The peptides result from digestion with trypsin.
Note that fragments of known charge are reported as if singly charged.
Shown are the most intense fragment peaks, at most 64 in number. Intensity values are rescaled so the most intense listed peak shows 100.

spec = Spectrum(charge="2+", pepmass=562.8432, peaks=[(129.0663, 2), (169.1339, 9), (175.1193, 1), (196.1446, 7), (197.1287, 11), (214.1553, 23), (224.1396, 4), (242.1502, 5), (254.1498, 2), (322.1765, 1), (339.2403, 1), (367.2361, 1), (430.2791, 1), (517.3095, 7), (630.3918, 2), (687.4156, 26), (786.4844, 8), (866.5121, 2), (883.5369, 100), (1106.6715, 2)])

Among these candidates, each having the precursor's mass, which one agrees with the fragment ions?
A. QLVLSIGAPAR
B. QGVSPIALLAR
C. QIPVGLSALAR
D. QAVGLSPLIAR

Best fit: C
Matches (b and y ions) = 3 for A, 1 for B, 8 for C and 1 for D.

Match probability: 0.99
Peak identities: 175.1193 is y1, 430.2791 is y4, 517.3095 is y5, 630.3918 is y6, 687.4156 is y7, 786.4844 is y8, 883.5369 is y9, 242.1502 is b2, 866.5121 is y9-NH3, 224.1396 is b2-H2O, 322.1765 is b3-NH3, 214.1553 is a2, 169.1339 is internal PV-CO, 197.1287 is internal PV, 254.1498 is internal PVG, 367.2361 is internal IPVG